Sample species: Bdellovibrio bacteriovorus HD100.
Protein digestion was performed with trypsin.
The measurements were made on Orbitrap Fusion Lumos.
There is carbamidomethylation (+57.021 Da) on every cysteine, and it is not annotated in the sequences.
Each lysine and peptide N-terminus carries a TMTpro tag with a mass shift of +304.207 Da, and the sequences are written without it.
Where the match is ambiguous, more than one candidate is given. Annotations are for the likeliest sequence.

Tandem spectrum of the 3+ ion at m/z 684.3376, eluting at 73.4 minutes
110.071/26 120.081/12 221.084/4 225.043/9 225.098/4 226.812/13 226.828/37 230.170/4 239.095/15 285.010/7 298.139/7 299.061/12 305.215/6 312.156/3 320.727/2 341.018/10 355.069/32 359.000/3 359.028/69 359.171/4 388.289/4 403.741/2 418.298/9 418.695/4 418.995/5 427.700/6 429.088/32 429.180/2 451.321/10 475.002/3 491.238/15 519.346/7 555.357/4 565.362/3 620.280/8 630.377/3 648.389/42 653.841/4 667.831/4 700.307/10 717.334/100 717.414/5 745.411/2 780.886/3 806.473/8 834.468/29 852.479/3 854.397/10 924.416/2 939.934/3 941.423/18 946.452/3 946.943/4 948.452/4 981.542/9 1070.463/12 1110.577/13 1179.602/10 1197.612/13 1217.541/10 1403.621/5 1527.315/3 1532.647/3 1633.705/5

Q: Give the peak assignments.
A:
491.238 → y(4)
620.280 → y(5)
717.334 → y(6)
359.171 → y(6)++
854.397 → y(7)
427.700 → y(7)++
941.423 → y(8)
1070.463 → y(9)
1217.541 → y(10)
1403.621 → y(11)
1532.647 → y(12)
1633.705 → y(13)
418.298 → b(1)
519.346 → b(2)
648.389 → b(3)
834.468 → b(4)
981.542 → b(5)
1110.577 → b(6)
1197.612 → b(7)
667.831 → b(8)++
780.886 → b(10)++
700.307 → y(6)-NH3
418.695 → y(7)-H2O++
630.377 → b(3)-H2O
1179.602 → b(7)-H2O
806.473 → a(4)
225.098 → int SH
298.139 → int PEA
429.180 → int PEAM
110.071 → imm(H)
120.081 → imm(F)
305.215 → tag ion

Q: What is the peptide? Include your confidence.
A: LTEWFESHPEAMNR [0.99]

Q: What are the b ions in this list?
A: b1, b2, b3, b4, b5, b6, b7, b8 and b10.

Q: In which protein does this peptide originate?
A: Putative exonuclease (Bd3140, Q6MIL5), residues 125 to 138.

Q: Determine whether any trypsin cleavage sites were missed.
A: None.

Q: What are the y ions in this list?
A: y4, y5, y6, y7, y8, y9, y10, y11, y12 and y13.